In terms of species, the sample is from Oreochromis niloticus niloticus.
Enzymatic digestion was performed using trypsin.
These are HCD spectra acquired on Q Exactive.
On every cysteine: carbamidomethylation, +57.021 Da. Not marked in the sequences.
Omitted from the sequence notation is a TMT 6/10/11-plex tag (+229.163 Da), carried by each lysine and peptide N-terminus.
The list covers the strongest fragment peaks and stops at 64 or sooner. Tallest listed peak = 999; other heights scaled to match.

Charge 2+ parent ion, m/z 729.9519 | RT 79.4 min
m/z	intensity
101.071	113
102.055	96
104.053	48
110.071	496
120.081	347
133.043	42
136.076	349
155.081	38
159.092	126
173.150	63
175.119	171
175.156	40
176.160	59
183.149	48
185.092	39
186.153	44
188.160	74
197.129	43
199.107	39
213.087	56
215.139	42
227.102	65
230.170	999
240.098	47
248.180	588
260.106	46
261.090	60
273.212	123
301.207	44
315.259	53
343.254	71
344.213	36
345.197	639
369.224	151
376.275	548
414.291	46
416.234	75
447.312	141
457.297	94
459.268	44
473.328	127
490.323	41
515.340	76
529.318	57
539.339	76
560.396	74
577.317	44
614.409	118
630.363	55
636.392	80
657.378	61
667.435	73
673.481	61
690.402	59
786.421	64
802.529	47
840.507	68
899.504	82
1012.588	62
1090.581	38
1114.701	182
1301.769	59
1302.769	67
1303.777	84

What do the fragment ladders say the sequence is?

The precursor has m/z 729.9519 and charge 2+, which gives a neutral mass of 1457.889 Da.

With water plus a proton (19.018) as the starting point, the y ladder from the C-terminus reads:
y1 376.275: +357.257 = K(+229.16)
y2 447.312: +71.037 = A
y3 560.396: +113.084 = L/I
y4 673.481: +113.085 = L/I
y5 802.529: +129.048 = E
y 1114.701: +312.172 = a gap, left open
From: last y ion; to: whole peptide (MH+); difference: 344.20 = a gap consistent with D, after taking off the terminal +229.16

For the b series, read from the N-terminus and start from a proton (1.007):
b1 345.197: +344.190 = a gap consistent with D, after taking off the terminal +229.16
b2 416.234: +71.037 = A
b3 529.318: +113.084 = L/I
b4 657.378: +128.060 = Q
b5 786.421: +129.043 = E
b6 899.504: +113.083 = L/I
b7 1012.588: +113.084 = L/I
Delta mass, final b ion to full peptide (MH+ minus water): 428.30 = maybe A + K(+229.16); order not shown

Combined: (344.190 Da)ALQELLAK. These steps give only the mass of each gap. Leu and Ile weigh the same, so both are written L.

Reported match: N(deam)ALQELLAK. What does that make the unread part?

(tmt)-N(deam) weighs 344.190, for the gap of 344.190.
Whole peptide: calculated 1457.886 Da, measured 1457.889.

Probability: 99%
Ions assigned: 230.170 = cleaved tag; 345.197 = b1+; 376.275 = y1+; 1114.701 = y8+; 447.312 = y2+; 101.071 = Imm-Q; 102.055 = Imm-E; 899.504 = b6+; 416.234 = b2+; 560.396 = y3+; 786.421 = b5+; 1012.588 = b7+; 657.378 = b4+; 673.481 = y4+; 529.318 = b3+; 802.529 = y5+